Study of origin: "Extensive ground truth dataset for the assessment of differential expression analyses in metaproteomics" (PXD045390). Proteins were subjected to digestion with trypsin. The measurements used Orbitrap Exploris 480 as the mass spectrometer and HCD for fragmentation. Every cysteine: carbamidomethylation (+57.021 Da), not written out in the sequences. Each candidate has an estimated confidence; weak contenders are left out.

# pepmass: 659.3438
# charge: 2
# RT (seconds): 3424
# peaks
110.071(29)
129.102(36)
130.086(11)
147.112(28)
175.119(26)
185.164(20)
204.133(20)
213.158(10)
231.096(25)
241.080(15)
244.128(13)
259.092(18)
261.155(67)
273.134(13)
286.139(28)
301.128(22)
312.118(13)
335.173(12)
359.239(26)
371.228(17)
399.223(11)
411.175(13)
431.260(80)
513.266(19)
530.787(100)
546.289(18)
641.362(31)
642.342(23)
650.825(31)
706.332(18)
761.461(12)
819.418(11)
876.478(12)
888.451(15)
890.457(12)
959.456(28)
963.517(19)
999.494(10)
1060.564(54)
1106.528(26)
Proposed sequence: TFLRDNPDLAR [about even, 60%]
Identified fragments: 650.83: precursor-NH3²⁺, 959.46: b8, 359.24: y3, 175.12: y1